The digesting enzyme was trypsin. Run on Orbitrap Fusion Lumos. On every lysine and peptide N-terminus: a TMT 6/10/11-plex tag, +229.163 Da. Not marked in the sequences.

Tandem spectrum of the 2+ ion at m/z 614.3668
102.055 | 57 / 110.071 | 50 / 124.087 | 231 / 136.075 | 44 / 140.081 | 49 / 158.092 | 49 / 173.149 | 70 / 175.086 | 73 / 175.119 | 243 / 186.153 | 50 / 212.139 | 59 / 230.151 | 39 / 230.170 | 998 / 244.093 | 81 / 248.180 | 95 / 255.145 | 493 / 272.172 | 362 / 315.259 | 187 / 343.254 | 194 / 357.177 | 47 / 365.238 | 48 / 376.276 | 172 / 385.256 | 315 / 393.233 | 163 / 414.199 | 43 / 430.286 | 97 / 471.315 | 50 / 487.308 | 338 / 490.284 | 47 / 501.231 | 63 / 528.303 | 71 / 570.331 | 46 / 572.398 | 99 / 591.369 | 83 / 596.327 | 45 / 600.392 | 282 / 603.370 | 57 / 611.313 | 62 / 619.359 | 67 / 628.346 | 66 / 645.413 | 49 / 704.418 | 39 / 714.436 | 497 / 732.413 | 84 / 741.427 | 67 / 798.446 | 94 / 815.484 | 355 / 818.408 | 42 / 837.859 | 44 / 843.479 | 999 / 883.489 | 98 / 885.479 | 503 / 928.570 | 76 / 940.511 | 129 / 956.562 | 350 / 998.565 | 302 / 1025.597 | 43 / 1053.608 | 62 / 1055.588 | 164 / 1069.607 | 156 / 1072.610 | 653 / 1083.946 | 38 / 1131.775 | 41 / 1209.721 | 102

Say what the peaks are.
175.119 is y1, 272.172 is y2, 385.256 is y3, 628.346 is y5, 741.427 is y6, 798.446 is y7, 885.479 is y8, 343.254 is b1, 430.286 is b2, 487.308 is b3, 600.392 is b4, 714.436 is b5, 843.479 is b6, 956.562 is b7, 1053.608 is b8, 158.092 is y1-NH3, 255.145 is y2-NH3, 611.313 is y5-NH3, 315.259 is a1, 572.398 is a4, 815.484 is a6, 928.570 is a7, 244.093 is int(NE), 357.177 is int(INE), 414.199 is int(GINE), 102.055 is immonium E, 230.170 is cleaved tag

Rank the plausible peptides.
{"LSGINEIPR": "99%"}

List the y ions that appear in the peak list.
y1, y2, y3, y5, y6, y7 and y8.